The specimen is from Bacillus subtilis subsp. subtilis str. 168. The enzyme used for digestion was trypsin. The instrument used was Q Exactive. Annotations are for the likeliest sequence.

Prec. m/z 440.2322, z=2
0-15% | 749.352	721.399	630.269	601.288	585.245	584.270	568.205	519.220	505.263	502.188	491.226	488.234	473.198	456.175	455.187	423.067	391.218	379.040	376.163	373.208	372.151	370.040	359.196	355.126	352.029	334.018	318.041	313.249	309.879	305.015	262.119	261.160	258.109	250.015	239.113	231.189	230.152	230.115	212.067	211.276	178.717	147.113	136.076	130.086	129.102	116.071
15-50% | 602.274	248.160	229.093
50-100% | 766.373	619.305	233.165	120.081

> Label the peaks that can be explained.
* 147.113 = y1+
* 248.160 = y2+
* 391.218 = y3+
* 505.263 = y4+
* 619.305 = y5+
* 766.373 = y6+
* 261.160 = b2+
* 129.102 = y1-H2O+
* 130.086 = y1-NH3+
* 230.152 = y2-H2O+
* 373.208 = y3-H2O+
* 488.234 = y4-NH3+
* 601.288 = y5-H2O+
* 602.274 = y5-NH3+
* 749.352 = y6-NH3+
* 233.165 = a2+
* 229.093 = int. NN
* 230.115 = int. NE[Methyl]-CO
* 258.109 = int. NE[Methyl]
* 262.119 = int. FN
* 372.151 = int. NNE[Methyl]
* 376.163 = int. FNN
* 473.198 = int. NNE[Methyl]T
* 519.220 = int. FNNE[Methyl]
* 120.081 = F immonium

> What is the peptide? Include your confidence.
1. IFNNE[Methyl]TK (very likely)

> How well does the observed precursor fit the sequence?
The computed m/z is 440.2322; the error is therefore +0.1 ppm.

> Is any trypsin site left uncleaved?
No missed cleavages.